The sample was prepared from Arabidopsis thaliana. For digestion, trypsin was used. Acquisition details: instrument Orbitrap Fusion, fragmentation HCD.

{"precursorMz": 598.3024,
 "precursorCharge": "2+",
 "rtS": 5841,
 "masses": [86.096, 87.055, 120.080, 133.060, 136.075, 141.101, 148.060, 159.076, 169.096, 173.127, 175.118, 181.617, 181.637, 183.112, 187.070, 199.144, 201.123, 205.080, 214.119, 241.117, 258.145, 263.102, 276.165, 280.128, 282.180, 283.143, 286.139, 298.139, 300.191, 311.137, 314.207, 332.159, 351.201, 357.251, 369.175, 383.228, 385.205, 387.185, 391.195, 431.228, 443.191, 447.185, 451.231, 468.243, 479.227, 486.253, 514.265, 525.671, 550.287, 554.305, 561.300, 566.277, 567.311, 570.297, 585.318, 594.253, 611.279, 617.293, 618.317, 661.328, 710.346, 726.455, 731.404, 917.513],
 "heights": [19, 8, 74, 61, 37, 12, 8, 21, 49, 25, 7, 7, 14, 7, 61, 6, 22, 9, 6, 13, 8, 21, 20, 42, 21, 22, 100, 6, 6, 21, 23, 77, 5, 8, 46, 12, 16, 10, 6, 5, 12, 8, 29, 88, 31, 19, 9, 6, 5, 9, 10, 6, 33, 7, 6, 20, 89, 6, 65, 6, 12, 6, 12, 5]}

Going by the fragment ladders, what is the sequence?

Taking the precursor at m/z 598.3024 with its charge of 2+, we get a neutral mass of 1194.590 Da.

Stepping through the y ions from the C-terminus, beginning from water plus a proton (19.018):
y1 133.060: +114.042 = N
y2 280.128: +147.068 = F
y3 443.191: +163.063 = Y
y5 611.279: +168.088 = a gap that could be A + P
y6 710.346: +99.067 = V
Whole peptide (MH+) minus the last y ion: 485.25 = a gap (residues unknown)

b-ion ladder, read starting at the N-terminus, from a single proton (1.007):
b ion 187.070: +186.063 = a gap that could be W, or A + D, or E + G
b ion 286.139: +99.069 = V
b ion 385.205: +99.066 = V
b ion 486.253: +101.048 = T
b ion 585.318: +99.065 = V

Sequence with mass gaps: {186.063}VVTV{168.088}YFN.

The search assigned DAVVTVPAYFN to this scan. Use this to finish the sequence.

DA accounts for the 186.063 gap (calc. 186.064).
PA accounts for the 168.088 gap (calc. 168.090).
Whole peptide: calculated 1194.592 Da, measured 1194.590.

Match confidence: confident, 99%
Annotation: 87.055: immonium N | 120.080: immonium F | 133.060: y(1) | 136.075: immonium Y | 141.101: int(PA-CO) | 159.076: a(2) | 169.096: int(PA) | 173.127: int(VT-CO) | 183.112: int(VT-H2O) | 187.070: b(2) | 199.144: int(VV) | 201.123: int(VT) | 258.145: a(3) | 263.102: y(2)-NH3 | 280.128: y(2) | 282.180: int(VVT-H2O) | 283.143: int(YF-CO) | 286.139: b(3) | 300.191: int(VVT) | 311.137: int(YF) | 332.159: int(PAY) | 385.205: b(4) | 431.228: int(VPAY) | 443.191: y(3) | 468.243: b(5)-H2O | 479.227: int(PAYF) | 486.253: b(5) | 567.311: b(6)-H2O | 585.318: b(6) | 594.253: y(5)-NH3 | 611.279: y(5) | 710.346: y(6)